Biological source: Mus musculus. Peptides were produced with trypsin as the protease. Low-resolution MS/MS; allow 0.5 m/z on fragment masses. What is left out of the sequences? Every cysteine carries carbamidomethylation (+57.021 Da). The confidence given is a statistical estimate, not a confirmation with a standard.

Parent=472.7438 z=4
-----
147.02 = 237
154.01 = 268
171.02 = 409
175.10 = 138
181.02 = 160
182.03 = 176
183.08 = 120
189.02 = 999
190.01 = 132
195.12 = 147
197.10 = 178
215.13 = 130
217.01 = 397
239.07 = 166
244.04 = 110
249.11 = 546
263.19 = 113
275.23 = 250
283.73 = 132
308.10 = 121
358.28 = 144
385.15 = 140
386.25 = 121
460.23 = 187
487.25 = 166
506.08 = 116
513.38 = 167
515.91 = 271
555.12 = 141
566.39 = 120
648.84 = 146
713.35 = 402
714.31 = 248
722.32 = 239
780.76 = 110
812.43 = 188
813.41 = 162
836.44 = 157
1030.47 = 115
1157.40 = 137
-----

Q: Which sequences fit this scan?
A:
- SEIDM(ox)NEIKVFYQKK (near certain, 99%)

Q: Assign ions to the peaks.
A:
  147.02 y1
  189.02 a2
  217.01 b2
  275.23 y2
  283.73 y4++
  385.15 y3-H2O
  566.39 y4
  648.84 y10++
  713.35 y5
  722.32 y11++
  812.43 y6
  836.44 y13++